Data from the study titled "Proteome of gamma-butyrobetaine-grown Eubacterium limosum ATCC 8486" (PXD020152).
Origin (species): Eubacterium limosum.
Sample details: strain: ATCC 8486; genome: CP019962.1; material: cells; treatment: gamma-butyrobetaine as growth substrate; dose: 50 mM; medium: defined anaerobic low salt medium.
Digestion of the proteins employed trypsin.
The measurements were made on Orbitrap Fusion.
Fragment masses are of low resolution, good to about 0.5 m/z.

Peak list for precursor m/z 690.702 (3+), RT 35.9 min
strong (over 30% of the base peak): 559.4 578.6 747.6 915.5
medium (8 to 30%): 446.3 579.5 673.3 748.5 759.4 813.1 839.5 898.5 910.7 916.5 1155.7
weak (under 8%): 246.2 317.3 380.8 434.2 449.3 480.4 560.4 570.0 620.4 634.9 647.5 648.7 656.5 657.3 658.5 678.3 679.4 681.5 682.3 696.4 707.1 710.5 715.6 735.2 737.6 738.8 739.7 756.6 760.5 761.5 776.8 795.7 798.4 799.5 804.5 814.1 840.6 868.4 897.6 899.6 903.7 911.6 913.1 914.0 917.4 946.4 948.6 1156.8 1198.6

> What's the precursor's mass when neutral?
A neutral mass of 2069.084 Da follows from (m/z − 1.00728) × 3.

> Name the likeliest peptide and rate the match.
1. INNMEITVPEGITVLEAAR - secure, 99%

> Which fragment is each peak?
ion	m/z
y11^2	578.6
b8	915.5
b14-H2O^2	747.6
y5	559.4
b15^2	813.1
y4	446.3
b8+i	916.5
b8-NH3	898.5
y7	759.4
y11	1155.7
b8-NH3+i	899.6
b12^2	656.5
y6	658.5
y2	246.2
b18^2	948.6
y5+i	560.4
b7-H2O	798.4
y7+i	760.5
y11+i	1156.8
y3	317.3
y13^2	678.3
y14^2	735.2
b11	1198.6